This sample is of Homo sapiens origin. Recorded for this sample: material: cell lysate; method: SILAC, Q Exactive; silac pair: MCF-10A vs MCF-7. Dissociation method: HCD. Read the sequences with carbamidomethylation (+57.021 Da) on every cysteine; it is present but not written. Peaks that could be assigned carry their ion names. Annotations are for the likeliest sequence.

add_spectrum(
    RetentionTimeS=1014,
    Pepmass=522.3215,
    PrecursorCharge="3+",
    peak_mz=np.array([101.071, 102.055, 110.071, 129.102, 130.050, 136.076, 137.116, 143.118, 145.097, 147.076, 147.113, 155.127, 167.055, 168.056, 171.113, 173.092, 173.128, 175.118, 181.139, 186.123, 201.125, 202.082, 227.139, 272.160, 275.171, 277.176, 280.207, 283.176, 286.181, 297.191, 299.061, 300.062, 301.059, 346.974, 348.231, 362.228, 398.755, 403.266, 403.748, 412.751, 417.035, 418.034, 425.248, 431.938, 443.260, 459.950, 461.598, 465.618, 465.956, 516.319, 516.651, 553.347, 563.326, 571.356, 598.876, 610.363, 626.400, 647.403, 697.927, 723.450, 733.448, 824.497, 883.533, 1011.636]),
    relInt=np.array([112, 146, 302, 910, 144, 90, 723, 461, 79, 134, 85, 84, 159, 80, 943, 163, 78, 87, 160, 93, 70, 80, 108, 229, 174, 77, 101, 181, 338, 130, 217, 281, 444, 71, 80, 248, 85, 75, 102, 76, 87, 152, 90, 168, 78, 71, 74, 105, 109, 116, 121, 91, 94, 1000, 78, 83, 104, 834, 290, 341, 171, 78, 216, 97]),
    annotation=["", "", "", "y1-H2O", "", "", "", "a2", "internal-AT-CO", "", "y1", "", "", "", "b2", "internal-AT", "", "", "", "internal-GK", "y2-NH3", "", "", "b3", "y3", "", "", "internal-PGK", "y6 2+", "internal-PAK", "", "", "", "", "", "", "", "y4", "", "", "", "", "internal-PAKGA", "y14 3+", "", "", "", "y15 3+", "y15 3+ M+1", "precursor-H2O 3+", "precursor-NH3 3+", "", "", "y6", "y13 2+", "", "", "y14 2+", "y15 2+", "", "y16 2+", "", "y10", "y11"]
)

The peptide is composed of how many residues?
Residues: 17.

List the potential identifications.
VATPGKKGAAIPAKGAK (prob. 0.99)